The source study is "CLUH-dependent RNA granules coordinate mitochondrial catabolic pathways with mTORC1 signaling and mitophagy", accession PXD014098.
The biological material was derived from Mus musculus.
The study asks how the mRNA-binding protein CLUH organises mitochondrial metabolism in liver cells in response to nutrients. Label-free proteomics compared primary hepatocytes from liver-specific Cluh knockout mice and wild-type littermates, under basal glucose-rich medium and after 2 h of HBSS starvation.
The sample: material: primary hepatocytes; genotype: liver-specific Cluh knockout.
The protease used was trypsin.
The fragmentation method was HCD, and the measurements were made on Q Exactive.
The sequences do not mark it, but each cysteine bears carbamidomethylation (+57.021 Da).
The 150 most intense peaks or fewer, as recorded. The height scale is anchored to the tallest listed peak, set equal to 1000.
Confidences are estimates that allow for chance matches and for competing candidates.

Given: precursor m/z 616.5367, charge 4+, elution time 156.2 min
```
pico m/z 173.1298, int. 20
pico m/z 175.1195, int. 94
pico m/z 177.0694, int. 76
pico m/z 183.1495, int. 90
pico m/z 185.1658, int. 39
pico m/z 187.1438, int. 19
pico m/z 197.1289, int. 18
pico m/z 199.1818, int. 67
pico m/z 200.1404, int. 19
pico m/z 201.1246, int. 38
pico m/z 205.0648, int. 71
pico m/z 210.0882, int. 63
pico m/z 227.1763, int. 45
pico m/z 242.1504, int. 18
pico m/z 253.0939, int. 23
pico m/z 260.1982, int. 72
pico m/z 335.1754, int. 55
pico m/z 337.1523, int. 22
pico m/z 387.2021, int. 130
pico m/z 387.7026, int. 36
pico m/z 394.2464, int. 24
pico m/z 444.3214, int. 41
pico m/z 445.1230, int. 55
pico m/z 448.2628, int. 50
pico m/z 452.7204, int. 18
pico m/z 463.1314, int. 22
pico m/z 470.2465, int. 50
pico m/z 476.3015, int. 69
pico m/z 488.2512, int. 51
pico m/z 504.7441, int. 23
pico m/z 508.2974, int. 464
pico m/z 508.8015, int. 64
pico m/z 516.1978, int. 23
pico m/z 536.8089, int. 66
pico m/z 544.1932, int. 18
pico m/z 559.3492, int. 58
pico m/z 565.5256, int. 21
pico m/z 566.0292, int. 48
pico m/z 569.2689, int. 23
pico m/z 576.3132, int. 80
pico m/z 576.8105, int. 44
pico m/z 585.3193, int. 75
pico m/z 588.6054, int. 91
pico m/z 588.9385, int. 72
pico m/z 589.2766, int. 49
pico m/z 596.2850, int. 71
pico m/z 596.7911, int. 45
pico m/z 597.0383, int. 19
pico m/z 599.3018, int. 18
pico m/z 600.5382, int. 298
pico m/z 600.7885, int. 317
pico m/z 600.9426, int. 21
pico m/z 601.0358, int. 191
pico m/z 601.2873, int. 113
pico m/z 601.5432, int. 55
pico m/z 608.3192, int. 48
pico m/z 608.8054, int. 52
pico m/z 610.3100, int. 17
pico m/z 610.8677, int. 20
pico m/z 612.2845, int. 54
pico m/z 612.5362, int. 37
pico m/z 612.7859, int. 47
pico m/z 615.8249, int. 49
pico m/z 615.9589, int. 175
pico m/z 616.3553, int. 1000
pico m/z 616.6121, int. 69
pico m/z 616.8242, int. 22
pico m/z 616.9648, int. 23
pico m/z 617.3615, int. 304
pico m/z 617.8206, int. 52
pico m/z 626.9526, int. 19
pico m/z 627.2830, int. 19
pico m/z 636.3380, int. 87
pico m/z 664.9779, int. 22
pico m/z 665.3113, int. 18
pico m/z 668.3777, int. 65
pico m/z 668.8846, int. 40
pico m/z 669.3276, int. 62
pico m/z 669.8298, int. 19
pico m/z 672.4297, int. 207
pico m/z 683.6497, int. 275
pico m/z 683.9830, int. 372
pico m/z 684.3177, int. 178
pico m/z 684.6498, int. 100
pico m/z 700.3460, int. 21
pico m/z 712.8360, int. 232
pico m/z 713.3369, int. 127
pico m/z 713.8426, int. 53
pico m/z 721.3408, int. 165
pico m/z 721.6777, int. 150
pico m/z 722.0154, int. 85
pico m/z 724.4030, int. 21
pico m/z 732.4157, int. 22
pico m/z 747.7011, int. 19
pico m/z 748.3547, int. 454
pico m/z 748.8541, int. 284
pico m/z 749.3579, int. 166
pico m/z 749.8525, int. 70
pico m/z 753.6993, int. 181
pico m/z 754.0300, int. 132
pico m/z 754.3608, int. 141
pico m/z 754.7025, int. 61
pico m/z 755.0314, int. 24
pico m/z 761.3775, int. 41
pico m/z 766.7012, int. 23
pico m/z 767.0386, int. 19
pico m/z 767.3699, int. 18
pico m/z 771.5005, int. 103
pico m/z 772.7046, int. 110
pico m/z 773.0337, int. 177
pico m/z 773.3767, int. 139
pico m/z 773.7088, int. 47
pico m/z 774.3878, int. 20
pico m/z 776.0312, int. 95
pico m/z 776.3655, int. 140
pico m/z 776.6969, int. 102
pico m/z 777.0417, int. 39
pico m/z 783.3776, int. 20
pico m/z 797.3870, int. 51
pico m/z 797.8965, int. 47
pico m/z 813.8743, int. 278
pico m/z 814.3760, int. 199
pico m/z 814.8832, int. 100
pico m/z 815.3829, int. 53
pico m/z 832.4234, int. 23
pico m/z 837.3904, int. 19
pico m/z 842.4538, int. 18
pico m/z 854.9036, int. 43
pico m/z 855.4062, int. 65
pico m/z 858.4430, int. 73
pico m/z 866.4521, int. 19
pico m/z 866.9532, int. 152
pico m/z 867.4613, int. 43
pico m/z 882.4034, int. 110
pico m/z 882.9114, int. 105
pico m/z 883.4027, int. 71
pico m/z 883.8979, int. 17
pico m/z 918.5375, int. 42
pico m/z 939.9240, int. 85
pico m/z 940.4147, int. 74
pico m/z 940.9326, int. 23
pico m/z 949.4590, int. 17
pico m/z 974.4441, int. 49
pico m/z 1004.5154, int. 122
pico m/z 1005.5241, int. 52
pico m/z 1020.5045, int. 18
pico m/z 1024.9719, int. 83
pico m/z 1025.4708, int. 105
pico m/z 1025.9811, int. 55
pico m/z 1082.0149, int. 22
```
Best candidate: M(ox)GPLGLDHMASSIERMGQTMER
Confidence in the match: confident, 99%
Molecular formula: C99H167N31O34S4
Precursor error: +0.1 ppm
Share of listed intensity explained: 48%
Bonds covered: 13 of 21
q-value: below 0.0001
Taxon: Mus musculus
Neutral mass: 2462.118 Da
Order taken from the database: P3-L4, G5-L6, S12-I13, R15-M16, G17-E21
Identified fragments: [(748.35, "y13++"), (683.98, "y18+++ 13C"), (600.79, "precursor-CH4SO++++ 13C"), (600.54, "precursor-CH4SO++++"), (748.85, "y13++ 13C"), (813.87, "y14++"), (683.65, "y18+++"), (712.84, "y12++"), (814.38, "y14++ 13C"), (601.04, "precursor-CH4SO++++ 13C2"), (753.70, "y20+++"), (684.32, "y18+++ 13C2"), (773.03, "y21+++ 13C"), (749.36, "y13++ 13C2"), (721.34, "y6+"), (754.36, "y20+++ 13C2"), (754.03, "y20+++ 13C"), (713.34, "y12++ 13C"), (601.29, "precursor-CH4SO++++ 13C3"), (882.40, "y15++"), (772.70, "y21+++"), (1025.47, "y18++ 13C"), (882.91, "y15++ 13C"), (814.88, "y14++ 13C2"), (684.65, "y18+++ 13C3"), (175.12, "y1+"), (588.61, "y15+++"), (636.34, "b7-CH4SO+"), (939.92, "y16++"), (1024.97, "y18++"), (177.07, "a2+"), (588.94, "y15+++ 13C"), (205.06, "b2+"), (669.33, "y11++"), (1025.98, "y18++ 13C2"), (612.28, "precursor-NH3++++"), (713.84, "y12++ 13C2"), (815.38, "y14++ 13C3"), (797.39, "b15-H2O++"), (589.28, "y15+++ 13C2"), (612.79, "precursor-NH3++++ 13C2"), (612.54, "precursor-NH3++++ 13C"), (569.27, "y9++"), (504.74, "y8++"), (700.35, "b7+"), (565.53, "y20++++"), (837.39, "b8+"), (627.28, "y16+++ 13C"), (626.95, "y16+++"), (669.83, "y11++ 13C")]